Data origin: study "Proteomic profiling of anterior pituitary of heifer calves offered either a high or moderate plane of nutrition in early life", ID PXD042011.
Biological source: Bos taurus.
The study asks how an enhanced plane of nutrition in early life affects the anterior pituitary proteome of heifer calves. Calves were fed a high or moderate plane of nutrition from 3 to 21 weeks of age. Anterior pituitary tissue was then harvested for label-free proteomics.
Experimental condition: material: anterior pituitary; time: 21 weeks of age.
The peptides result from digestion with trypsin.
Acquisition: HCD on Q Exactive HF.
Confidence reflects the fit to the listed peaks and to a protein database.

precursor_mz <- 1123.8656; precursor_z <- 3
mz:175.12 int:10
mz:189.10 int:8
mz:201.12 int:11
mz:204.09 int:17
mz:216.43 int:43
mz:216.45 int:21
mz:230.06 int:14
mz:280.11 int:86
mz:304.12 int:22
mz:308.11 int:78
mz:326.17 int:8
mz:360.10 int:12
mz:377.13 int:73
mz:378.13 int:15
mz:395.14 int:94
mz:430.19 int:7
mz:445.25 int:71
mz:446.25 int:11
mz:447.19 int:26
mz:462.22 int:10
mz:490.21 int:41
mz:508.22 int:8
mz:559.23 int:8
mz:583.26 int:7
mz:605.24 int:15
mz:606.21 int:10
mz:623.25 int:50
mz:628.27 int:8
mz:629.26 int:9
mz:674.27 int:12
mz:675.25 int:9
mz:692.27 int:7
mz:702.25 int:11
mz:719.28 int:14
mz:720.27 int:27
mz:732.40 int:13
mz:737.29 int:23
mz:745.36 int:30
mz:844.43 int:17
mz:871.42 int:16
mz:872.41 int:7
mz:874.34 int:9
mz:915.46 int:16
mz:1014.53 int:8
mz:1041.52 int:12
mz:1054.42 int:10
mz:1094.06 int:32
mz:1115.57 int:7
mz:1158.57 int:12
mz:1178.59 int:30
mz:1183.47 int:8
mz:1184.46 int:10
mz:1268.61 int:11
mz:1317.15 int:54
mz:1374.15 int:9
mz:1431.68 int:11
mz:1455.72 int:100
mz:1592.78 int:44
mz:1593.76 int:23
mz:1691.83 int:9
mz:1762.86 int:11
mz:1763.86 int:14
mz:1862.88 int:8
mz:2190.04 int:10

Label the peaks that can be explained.
175.12  y1
445.25  y4
745.36  y8
844.43  y9
915.46  y10
1014.53  y11
1115.57  y12
1455.72  y16
1592.78  y17
1691.83  y18
1762.86  y19
1094.06  y23++
1158.57  y24++
1268.61  y26++
1317.15  y27++
1374.15  y28++
1431.68  y29++
308.11  b2
395.14  b3
508.22  b4
623.25  b5
737.29  b6
1054.42  b9
1183.47  b10
377.13  b3-H2O
490.21  b4-H2O
605.24  b5-H2O
719.28  b6-H2O
720.27  b6-NH3
874.34  b8-NH3
280.11  a2
201.12  SI internal
326.17  PEV internal
430.19  SIDN internal
1763.86  y19 M+1

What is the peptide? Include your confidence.
C[Carbamidomethyl]FSIDNPGYEPEVVAVHPGGETVAVGGADGNVR
Match confidence: 99%